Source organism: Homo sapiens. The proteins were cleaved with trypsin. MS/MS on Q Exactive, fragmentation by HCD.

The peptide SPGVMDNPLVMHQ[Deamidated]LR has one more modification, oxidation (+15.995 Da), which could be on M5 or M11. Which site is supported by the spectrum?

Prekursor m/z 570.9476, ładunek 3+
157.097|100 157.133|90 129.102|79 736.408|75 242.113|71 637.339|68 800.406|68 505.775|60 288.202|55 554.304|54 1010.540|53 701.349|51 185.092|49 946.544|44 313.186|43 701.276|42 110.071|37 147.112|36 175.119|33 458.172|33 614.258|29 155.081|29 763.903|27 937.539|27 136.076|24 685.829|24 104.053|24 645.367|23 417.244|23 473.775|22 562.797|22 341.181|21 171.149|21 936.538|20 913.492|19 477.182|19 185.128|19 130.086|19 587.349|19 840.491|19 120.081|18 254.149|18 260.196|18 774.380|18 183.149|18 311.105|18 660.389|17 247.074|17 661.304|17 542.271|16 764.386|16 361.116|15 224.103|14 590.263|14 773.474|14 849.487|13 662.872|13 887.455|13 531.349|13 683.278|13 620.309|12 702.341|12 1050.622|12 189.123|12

The location is M11: SPGVMDNPLVM[Oxidation]HQ[Deamidated]LR. Placement on M11 fits y8++ at 505.775, y6+ at 800.406 and y8+ at 1010.540; placement on M5 does not.

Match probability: 99%
Annotation: 175.119 = y1+ +R, 288.202 = y2+ +L, 417.244 = y3+ +Q[Deamidated], 554.304 = y4+ +H, 800.406 = y6+ +VM[Oxidation], 913.492 = y7+ +L, 1010.540 = y8+ +P, 505.775 = y8++, 562.797 = y9++ +N, 620.309 = y10++ +D, 685.829 = y11++ +M, 185.092 = b2+ +SP, 242.113 = b3+ +G, 341.181 = b4+ +V, 637.339 = y5-CH4SO+, 736.408 = y6-CH4SO+, 849.487 = y7-CH4SO+, 946.544 = y8-CH4SO+, 473.775 = y8-CH4SO++, 224.103 = b3-H2O+, 683.278 = b7-H2O+, 157.097 = a2+, 313.186 = a4+, 155.081 = internal PG, 247.074 = internal MD, 254.149 = internal PGV, 361.116 = internal MDN, 458.172 = internal MDNP, 614.258 = internal PGVMDN, 104.053 = imm(M), 110.071 = imm(H)